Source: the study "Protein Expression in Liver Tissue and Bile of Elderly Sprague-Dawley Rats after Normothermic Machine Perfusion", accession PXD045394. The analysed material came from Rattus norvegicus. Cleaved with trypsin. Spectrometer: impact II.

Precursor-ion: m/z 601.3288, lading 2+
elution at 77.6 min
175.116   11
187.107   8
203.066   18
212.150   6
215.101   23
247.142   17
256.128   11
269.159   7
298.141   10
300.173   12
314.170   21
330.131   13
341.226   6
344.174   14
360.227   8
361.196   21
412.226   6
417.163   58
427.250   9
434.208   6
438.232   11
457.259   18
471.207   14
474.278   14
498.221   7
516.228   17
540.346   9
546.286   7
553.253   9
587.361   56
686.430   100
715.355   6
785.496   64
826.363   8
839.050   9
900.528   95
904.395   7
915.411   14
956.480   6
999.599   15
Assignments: 175.12 y1, 361.20 y2, 474.28 y3, 587.36 y4, 686.43 y5, 785.50 y6, 900.53 y7, 999.60 y8, 203.07 b2, 417.16 b4, 516.23 b5, 344.17 y2-NH3, 457.26 y3-NH3, 498.22 b5-H2O, 187.11 int DV-CO, 215.10 int DV, 314.17 int VDV, 330.13 int DVD, 427.25 int DVVL
Candidate peptides:
1. SDVDVVLLWR 99%
Elemental formula: C55H88N14O16
Monoisotopic mass: 1200.6503 Da
Explained intensity: 75%
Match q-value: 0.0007
Source protein: Microsomal triglyceride transfer protein large subunit (Mttp, D4A1W8)
Organism: Rattus norvegicus
Measured neutral mass: 1200.643 Da
Peptide ends: one end was not made by the enzyme